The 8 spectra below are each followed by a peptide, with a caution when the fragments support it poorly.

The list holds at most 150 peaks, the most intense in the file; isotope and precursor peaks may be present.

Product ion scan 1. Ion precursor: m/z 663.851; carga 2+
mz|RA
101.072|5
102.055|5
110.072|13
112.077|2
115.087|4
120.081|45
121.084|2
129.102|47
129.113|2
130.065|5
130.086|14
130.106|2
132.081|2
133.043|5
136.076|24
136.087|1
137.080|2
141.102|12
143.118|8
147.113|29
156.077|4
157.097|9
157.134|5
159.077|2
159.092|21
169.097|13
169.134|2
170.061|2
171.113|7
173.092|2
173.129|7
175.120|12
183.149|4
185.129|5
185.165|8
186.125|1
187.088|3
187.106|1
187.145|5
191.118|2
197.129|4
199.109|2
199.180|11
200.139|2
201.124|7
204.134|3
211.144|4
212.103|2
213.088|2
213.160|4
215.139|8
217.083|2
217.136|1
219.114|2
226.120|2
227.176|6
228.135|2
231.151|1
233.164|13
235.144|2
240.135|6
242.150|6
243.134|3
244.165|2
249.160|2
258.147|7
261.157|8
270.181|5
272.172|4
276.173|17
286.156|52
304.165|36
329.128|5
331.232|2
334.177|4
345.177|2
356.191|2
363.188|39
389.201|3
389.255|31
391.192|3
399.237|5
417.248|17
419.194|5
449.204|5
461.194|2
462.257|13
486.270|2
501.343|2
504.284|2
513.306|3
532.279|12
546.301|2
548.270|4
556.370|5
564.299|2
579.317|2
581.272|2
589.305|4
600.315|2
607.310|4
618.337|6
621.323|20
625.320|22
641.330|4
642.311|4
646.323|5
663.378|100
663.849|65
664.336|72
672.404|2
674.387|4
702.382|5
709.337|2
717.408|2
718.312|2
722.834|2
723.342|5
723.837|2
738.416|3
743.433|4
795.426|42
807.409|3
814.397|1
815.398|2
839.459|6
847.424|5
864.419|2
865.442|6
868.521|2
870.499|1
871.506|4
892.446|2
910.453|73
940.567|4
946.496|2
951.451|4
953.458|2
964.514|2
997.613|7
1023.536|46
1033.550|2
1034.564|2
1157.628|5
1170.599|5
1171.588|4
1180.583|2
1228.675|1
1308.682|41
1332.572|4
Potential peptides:
1. [Formyl]-KFLDGIYVSEK - 0.85
2. K[Formyl]FLDGIYVSEK - 0.05
Explained peaks, assuming the first: 102.055 = immonium E, 120.081 = immonium F, 121.084 = immonium F isotope, 129.102 = a1, 130.086 = y1-NH3, 136.076 = immonium Y, 137.080 = immonium Y isotope, 143.118 = GI-CO internal, 147.113 = y1, 157.097 = b1, 169.097 = VS-H2O internal, 171.113 = GI internal, 187.106 = VS internal, 217.083 = SE internal, 233.164 = FL-CO internal, 258.147 = y2-H2O, 261.157 = FL internal, 276.173 = a2, 286.156 = b2-H2O, 304.165 = b2, 334.177 = GIY internal, 345.177 = y3-H2O, 363.188 = y3, 389.255 = a3, 399.237 = b3-H2O, 417.248 = b3, 449.204 = DGIY internal, 462.257 = y4, 504.284 = a4, 532.279 = b4, 589.305 = b5, 607.310 = y5-H2O, 625.320 = y5, 663.849 = p^2+, 674.387 = a6, 702.382 = b6, 795.426 = y7, 865.442 = b7, 892.446 = y8-H2O, 910.453 = y8, 946.496 = b8-H2O, 964.514 = b8, 1023.536 = y9, 1170.599 = y10, 1180.583 = b10

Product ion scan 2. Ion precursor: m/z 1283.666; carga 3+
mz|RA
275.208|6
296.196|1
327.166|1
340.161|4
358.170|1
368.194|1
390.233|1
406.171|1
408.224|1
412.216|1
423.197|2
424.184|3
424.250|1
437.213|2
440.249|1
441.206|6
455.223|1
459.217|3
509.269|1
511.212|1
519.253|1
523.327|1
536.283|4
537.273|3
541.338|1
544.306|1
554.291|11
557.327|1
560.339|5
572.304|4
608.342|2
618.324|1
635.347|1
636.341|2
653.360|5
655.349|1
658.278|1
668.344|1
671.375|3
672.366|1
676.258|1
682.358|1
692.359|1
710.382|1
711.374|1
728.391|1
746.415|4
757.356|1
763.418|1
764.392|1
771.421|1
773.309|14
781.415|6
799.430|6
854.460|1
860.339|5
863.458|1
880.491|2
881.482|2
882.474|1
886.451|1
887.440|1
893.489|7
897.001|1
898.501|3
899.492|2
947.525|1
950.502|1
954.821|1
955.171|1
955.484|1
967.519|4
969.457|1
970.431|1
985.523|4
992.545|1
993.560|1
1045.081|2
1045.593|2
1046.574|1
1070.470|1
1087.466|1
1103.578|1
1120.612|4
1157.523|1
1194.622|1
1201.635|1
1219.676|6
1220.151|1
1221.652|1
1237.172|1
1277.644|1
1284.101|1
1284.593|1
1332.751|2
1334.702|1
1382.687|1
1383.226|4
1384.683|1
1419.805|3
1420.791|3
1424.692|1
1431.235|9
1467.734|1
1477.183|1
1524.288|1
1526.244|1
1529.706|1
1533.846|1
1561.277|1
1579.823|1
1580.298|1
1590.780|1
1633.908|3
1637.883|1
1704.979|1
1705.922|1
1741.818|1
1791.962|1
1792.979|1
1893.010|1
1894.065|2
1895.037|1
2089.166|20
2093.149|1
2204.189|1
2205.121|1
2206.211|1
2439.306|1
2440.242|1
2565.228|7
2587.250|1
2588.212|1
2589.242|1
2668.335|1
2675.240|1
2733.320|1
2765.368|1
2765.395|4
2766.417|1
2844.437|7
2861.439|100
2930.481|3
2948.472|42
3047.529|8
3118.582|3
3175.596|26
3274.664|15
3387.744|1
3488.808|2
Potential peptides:
1. NGSVTIVGAVSPPGGDFSDPVTSATLSIVQVFWGLDKK isolated at M+3 - 0.99
Explained peaks: 275.208 = y2, 340.161 = b4-H2O, 358.170 = b4, 390.233 = y3, 441.206 = b5-H2O, 459.217 = b5, 544.306 = a6, 554.291 = b6-H2O, 560.339 = y5, 572.304 = b6, 653.360 = b7-H2O, 671.375 = b7, 710.382 = b8-H2O, 711.374 = b8-NH3, 728.391 = b8, 746.415 = y6, 781.415 = b9-H2O, 799.430 = b9, 880.491 = b10-H2O, 881.482 = b10-NH3, 893.489 = y7, 898.501 = b10, 967.519 = b11-H2O, 985.523 = b11, 992.545 = y8, 1045.081 = y19^2+, 1103.578 = y9-NH3, 1120.612 = y9, 1219.676 = y10, 1332.751 = y11, 1382.687 = y26^2+, 1419.805 = y12, 1431.235 = y27^2+, 1524.288 = y29^2+, 1579.823 = y31-NH3^2+, 1633.908 = y14, 1704.979 = y15, 1791.962 = y16, 1792.979 = y16 isotope, 1893.010 = y17, 2089.166 = y19, 2204.189 = y20, 2844.437 = y27-NH3, 2861.439 = y27, 2930.481 = y28-H2O, 2948.472 = y28, 3047.529 = y29, 3118.582 = y30, 3175.596 = y31, 3274.664 = y32, 3387.744 = y33, 3488.808 = y34

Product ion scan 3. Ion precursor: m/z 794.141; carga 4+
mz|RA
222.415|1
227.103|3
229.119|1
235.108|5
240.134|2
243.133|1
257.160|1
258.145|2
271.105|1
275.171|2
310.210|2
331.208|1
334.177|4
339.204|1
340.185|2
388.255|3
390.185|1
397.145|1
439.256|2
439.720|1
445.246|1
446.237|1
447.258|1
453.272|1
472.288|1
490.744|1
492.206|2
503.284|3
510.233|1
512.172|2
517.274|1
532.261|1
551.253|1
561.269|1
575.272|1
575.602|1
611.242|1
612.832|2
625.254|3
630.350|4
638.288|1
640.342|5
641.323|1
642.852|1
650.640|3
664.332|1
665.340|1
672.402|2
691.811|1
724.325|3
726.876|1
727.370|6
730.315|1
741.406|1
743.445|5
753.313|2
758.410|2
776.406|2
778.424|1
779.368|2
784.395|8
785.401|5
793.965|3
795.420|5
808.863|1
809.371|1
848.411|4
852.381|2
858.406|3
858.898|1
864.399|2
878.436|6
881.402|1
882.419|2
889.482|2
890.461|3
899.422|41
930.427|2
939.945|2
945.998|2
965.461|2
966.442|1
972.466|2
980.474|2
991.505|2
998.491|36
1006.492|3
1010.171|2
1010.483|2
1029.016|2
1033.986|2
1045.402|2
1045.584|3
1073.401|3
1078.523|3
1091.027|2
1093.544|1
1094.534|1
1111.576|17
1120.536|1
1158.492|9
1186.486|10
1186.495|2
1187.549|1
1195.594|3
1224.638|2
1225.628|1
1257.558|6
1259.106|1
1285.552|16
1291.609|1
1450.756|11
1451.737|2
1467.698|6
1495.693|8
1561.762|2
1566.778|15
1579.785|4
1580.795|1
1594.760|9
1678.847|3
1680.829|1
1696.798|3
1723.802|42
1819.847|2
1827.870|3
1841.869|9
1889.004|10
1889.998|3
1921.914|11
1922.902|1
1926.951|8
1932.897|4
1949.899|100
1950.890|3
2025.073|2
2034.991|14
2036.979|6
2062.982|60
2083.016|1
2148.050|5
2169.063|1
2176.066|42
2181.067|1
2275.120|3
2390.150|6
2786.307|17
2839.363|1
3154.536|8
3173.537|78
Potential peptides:
1. YAVIC[Carbamidomethyl]QENGLVPIVEPEILVDGSHDIQK with a calcium ion in place of two protons (+37.947 Da) (unlocalised) - 0.90
Explained peaks: 227.103 = EP internal, 229.119 = VE internal, 235.108 = b2, 243.133 = y6^3+, 257.160 = y2-H2O, 258.145 = y2-NH3, 275.171 = y2, 310.210 = LVP internal, 334.177 = b3, 340.185 = PEI internal, 388.255 = y3, 397.145 = DGSH internal, 439.256 = PIVE internal, 447.258 = b4, 453.272 = PEIL internal, 490.744 = y9-H2O^2+, 503.284 = y4, 612.832 = y11^2+, 640.342 = y5, 727.370 = y6, 784.395 = y7, 785.401 = y7 isotope, 881.402 = y8-H2O, 899.422 = y8, 998.491 = y9, 1045.402 = a9, 1073.401 = b9, 1111.576 = y10, 1158.492 = a10, 1186.486 = b10, 1257.558 = a11, 1285.552 = b11, 1450.756 = y13, 1467.698 = a13, 1495.693 = b13, 1579.785 = y14, 1580.795 = y14 isotope, 1594.760 = b14, 1678.847 = y15, 1723.802 = b15, 1889.004 = y17, 1889.998 = y17 isotope, 1921.914 = a17, 1922.902 = a17 isotope, 1949.899 = b17, 1950.890 = b17 isotope, 2034.991 = a18, 2062.982 = b18, 2176.066 = b19, 2275.120 = b20, 2390.150 = b21, 2786.307 = b25, 3173.537 = p

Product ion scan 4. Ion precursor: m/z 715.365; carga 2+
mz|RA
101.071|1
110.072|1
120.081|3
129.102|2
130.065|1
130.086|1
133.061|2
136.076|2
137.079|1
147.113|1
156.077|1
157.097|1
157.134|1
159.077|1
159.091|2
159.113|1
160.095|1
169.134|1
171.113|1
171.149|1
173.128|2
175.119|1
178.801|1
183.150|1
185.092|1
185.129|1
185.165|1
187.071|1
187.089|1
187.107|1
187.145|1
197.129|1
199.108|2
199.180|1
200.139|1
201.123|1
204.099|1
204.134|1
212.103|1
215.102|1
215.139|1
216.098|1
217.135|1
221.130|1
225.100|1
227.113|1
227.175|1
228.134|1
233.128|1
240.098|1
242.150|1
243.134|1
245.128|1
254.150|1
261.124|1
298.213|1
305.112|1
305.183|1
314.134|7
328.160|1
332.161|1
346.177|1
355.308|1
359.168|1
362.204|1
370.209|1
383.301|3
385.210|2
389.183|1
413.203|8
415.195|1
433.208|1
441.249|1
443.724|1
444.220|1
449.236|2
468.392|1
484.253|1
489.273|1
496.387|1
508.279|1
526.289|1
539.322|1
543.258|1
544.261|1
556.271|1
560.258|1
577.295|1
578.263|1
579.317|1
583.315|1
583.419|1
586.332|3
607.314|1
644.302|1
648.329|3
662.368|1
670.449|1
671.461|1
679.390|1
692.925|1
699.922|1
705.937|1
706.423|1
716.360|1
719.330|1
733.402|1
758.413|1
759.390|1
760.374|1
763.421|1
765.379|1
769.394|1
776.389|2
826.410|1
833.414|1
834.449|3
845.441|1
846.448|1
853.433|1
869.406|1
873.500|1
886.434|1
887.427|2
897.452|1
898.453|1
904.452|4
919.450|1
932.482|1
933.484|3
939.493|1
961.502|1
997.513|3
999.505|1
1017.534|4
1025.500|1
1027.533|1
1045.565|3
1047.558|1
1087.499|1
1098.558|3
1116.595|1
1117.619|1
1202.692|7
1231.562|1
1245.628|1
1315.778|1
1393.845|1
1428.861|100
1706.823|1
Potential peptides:
1. [Formyl]-GLDVIQQAQSGTGK - 0.85
Explained peaks: 101.071 = immonium Q, 129.102 = y1-H2O, 130.086 = y1-NH3, 147.113 = y1, 171.113 = a2, 187.107 = y2-NH3, 199.108 = b2, 204.134 = y2, 305.183 = y3, 314.134 = b3, 362.204 = y4, 385.210 = a4, 413.203 = b4, 443.724 = y9-H2O^2+, 444.220 = y9-NH3^2+, 449.236 = y5, 508.279 = b5-H2O, 526.289 = b5, 577.295 = y6, 607.314 = y12-H2O^2+, 648.329 = y7, 765.379 = b7-NH3, 776.389 = y8, 886.434 = y9-H2O, 887.427 = y9-NH3, 904.452 = y9, 1017.534 = y10, 1116.595 = y11

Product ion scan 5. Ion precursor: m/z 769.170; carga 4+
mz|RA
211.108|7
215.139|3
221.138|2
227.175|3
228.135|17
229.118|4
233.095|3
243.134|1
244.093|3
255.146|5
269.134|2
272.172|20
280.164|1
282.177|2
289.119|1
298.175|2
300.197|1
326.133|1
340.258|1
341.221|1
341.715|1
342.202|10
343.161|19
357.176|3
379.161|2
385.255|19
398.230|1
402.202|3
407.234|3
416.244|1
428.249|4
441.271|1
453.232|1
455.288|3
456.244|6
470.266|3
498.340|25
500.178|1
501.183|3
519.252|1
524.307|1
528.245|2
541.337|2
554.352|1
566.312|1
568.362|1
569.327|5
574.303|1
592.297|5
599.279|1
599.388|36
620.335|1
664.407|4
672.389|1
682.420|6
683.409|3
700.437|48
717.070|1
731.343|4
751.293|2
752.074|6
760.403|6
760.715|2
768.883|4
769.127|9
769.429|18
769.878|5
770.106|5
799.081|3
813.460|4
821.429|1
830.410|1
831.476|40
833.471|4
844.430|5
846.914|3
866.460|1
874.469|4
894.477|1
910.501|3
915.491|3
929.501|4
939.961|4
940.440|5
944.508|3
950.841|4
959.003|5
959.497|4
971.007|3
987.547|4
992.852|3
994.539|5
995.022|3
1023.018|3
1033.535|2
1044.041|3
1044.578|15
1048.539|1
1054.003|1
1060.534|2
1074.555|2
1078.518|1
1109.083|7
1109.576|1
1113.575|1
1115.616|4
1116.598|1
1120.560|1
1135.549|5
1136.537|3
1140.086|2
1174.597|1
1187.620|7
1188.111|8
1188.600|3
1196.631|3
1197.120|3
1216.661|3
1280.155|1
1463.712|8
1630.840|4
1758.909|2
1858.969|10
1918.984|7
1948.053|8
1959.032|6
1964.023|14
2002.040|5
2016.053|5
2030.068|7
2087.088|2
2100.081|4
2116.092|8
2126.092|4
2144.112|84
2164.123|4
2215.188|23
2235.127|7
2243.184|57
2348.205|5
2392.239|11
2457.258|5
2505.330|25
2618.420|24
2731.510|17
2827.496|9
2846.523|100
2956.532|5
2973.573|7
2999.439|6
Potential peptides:
1. VQDLLLLDVTPLSLGLETAGGVMTTLIPR + a potassium ion in place of a proton (+37.956 Da) (site open) - 0.90
Explained peaks: 211.108 = b2-NH3, 215.139 = TL internal, 227.175 = LL internal, 228.135 = b2, 229.118 = DL internal, 233.095 = MT internal, 244.093 = QD internal, 255.146 = y2-NH3, 272.172 = y2, 280.164 = VTP-H2O internal, 298.175 = VTP internal, 300.197 = y5^2+, 326.133 = b3-NH3, 340.258 = LLL internal, 341.715 = y6-H2O^2+, 342.202 = y6-NH3^2+, 343.161 = b3, 357.176 = QDL internal, 385.255 = y3, 407.234 = y7-H2O^2+, 416.244 = y7^2+, 428.249 = a4, 441.271 = LLDV internal, 455.288 = DLLL internal, 456.244 = b4, 498.340 = y4, 541.337 = a5, 569.327 = b5, 599.388 = y5, 664.407 = b6-H2O, 682.420 = b6, 683.409 = y6-NH3, 700.437 = y6, 813.460 = y7-H2O, 831.476 = y7, 987.547 = y9, 1044.578 = y10, 1115.616 = y11, 1140.086 = y22^2+, 1187.620 = y23-H2O^2+, 1188.111 = y23-H2O^2+ isotope, 1196.631 = y23^2+, 1216.661 = y12, 1959.032 = b18, 1964.023 = y19, 2030.068 = b19, 2087.088 = b20, 2126.092 = b21-H2O, 2144.112 = b21, 2164.123 = y21, 2215.188 = a22, 2243.184 = b22, 2392.239 = y23, 2457.258 = b24-H2O, 2505.330 = y24, 2618.420 = y25, 2731.510 = y26, 2846.523 = y27, 2956.532 = y28-H2O

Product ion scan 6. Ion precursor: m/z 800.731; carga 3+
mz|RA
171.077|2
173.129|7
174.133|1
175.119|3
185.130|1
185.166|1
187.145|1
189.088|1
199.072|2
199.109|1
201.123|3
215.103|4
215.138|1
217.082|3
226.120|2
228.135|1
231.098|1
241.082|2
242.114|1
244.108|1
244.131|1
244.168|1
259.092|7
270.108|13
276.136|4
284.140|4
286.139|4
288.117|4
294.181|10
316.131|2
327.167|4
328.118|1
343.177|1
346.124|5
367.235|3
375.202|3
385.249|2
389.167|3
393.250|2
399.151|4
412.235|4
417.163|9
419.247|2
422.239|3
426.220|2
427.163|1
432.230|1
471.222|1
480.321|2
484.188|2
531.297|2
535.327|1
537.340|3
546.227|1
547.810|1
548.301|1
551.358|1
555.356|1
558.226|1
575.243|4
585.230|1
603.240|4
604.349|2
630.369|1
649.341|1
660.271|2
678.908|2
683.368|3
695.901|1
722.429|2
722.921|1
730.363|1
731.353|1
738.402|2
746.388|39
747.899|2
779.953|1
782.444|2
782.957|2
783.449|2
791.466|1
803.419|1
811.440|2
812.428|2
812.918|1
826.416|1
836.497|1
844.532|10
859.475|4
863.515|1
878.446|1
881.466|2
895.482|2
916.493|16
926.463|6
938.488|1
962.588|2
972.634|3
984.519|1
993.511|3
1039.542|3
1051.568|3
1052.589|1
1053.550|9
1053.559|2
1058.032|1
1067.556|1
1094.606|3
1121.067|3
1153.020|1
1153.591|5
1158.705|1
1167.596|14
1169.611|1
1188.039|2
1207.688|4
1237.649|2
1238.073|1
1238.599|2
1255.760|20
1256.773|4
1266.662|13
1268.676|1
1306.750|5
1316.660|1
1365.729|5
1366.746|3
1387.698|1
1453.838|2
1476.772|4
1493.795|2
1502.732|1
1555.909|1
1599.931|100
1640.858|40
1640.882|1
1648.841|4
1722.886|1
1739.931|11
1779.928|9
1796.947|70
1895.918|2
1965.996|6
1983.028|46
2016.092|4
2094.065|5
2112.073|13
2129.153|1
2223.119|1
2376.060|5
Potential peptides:
1. ASEEWGVFQVVNHGIPTELMR isolated at M+1 - 0.99
Explained peaks: 175.119 = y1, 189.088 = SE-CO internal, 199.072 = SE-H2O internal, 199.109 = PT internal, 217.082 = SE internal, 228.135 = QV internal, 231.098 = TE internal, 241.082 = EE-H2O internal, 244.108 = WG internal, 259.092 = EE internal, 270.108 = b3-H2O, 276.136 = FQ internal, 288.117 = b3, 316.131 = EW internal, 343.177 = WGV internal, 346.124 = SEE internal, 375.202 = VFQ internal, 389.167 = a4, 399.151 = b4-H2O, 417.163 = b4, 419.247 = y3, 575.243 = a5, 585.230 = b5-H2O, 603.240 = b5, 649.341 = y5, 660.271 = b6, 683.368 = y12^2+, 738.402 = y13-H2O^2+, 746.388 = y6, 812.428 = y14-NH3^2+, 859.475 = y7, 916.493 = y8, 926.463 = b17^2+, 1053.550 = y9, 1121.067 = y19^2+, 1167.596 = y10, 1266.662 = y11, 1365.729 = y12, 1476.772 = y13-NH3, 1493.795 = y13, 1640.858 = y14, 1722.886 = y15-NH3, 1739.931 = y15, 1779.928 = y16-NH3, 1796.947 = y16, 1965.996 = y17-NH3, 1983.028 = y17, 2112.073 = y18, 2223.119 = y19-H2O

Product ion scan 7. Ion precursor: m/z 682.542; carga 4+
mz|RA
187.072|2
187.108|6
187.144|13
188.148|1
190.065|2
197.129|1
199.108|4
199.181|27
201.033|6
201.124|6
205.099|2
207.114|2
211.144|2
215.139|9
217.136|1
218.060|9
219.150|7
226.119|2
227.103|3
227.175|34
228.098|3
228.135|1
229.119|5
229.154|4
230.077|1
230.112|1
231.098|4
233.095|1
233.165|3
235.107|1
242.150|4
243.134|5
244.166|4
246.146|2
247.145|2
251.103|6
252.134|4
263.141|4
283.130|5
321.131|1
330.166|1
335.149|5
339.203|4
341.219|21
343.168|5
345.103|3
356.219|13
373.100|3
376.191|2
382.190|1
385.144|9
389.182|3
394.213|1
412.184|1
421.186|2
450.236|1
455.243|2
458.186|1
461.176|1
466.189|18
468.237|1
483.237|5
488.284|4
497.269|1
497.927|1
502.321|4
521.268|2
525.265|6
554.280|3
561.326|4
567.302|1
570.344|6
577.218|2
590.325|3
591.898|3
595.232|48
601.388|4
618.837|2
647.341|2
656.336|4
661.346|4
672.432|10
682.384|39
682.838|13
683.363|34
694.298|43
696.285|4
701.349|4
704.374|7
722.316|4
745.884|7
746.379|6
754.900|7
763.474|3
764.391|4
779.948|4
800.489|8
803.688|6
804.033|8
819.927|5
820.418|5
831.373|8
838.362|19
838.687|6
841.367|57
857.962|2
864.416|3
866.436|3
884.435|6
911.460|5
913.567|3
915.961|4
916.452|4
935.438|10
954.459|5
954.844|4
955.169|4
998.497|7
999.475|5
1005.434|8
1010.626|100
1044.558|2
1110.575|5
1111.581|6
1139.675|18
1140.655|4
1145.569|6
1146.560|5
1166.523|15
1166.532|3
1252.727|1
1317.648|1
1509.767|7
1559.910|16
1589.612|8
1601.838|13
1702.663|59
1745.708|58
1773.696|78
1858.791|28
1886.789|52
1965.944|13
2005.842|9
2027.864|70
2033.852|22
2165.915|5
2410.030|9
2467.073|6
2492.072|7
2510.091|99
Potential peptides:
1. GC[Carbamidomethyl]TMLHPGYGFLSENALFVEMC[Carbamidomethyl]R and a calcium ion in place of two protons (+37.947 Da), position not fixed by the fragments - 0.90
Explained peaks: 190.065 = a2, 201.124 = LS internal, 205.099 = GF internal, 218.060 = b2, 219.150 = FV-CO internal, 229.119 = VE internal, 233.095 = TM internal, 247.145 = FV internal, 335.149 = y2, 382.190 = MLH internal, 412.184 = y6-H2O^2+, 421.186 = y6^2+, 466.189 = y3, 483.237 = TMLH internal, 577.218 = y4-H2O, 595.232 = y4, 694.298 = y5, 722.316 = y18^3+, 803.688 = y20^3+, 841.367 = y6, 954.459 = y7, 1005.434 = y17-H2O^2+, 1702.663 = b15, 1745.708 = a16, 1773.696 = b16, 1858.791 = a17, 1886.789 = b17, 2027.864 = y17, 2033.852 = b18, 2492.072 = y21-H2O, 2510.091 = y21

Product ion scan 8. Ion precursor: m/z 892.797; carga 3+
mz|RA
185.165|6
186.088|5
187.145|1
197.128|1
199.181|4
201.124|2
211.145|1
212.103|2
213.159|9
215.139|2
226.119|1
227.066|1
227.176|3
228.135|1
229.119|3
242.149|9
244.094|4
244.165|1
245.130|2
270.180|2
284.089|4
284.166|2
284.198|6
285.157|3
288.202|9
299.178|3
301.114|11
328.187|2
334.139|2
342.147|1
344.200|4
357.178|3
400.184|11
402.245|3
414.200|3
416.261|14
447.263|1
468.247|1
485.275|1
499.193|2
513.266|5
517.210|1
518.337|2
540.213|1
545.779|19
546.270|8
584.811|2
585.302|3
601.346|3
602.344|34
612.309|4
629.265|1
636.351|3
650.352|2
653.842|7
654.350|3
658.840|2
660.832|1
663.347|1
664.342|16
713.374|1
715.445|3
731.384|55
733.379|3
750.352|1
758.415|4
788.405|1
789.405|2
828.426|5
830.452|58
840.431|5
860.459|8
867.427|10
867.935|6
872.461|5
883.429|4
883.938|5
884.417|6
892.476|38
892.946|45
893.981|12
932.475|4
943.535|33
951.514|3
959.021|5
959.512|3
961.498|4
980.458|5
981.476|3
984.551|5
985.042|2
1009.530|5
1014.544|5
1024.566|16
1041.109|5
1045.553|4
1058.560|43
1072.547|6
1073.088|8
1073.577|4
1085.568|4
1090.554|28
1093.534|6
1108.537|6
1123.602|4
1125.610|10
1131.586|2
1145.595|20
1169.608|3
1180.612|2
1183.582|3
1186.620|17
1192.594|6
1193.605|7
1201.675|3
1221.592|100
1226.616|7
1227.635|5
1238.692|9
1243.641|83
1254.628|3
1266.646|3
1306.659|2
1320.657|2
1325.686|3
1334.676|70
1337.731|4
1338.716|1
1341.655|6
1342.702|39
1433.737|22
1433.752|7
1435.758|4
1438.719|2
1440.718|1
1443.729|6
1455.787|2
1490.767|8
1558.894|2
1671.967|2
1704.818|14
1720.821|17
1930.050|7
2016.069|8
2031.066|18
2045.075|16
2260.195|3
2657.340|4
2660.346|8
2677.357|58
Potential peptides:
1. LQVEH[Carbamidomethyl]PVTEMIVGQDLVEWQIR - 0.60
2. LQVE[Carbamidomethyl]HPVTEMIVGQDLVEWQIR - 0.15
Explained peaks, assuming the first: 185.165 = IV-CO internal, 186.088 = GQ internal, 197.128 = PV internal, 201.124 = VT internal, 213.159 = IV internal, 228.135 = QV internal, 229.119 = VE internal, 242.149 = b2, 244.094 = QD internal, 245.130 = MI internal, 270.180 = IVG internal, 285.157 = VGQ internal, 288.202 = y2, 301.114 = GQD internal, 328.187 = DLV internal, 344.200 = MIV internal, 357.178 = QVE internal, 400.184 = VGQD internal, 414.200 = GQDL internal, 416.261 = y3, 545.779 = b9^2+, 584.811 = y9-H2O^2+, 585.302 = y9-NH3^2+, 602.344 = y4, 658.840 = b11-H2O^2+, 663.347 = y11-NH3^2+, 664.342 = b5, 713.374 = y5-H2O, 731.384 = y5, 830.452 = y6, 860.459 = b7, 867.427 = b15^2+, 867.935 = b15^2+ isotope, 943.535 = y7, 1058.560 = y8, 1072.547 = b9-H2O, 1090.554 = b9, 1186.620 = y9, 1221.592 = b10, 1226.616 = y10-NH3, 1243.641 = y10, 1325.686 = y11-NH3, 1334.676 = b11, 1342.702 = y11, 1433.752 = b12, 1455.787 = y12, 1490.767 = b13

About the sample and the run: The biological material was derived from Arabidopsis thaliana. The digesting enzyme was trypsin. Instrument = Q Exactive HF. The software merged each recognised isotope cluster into one peak at charge 1.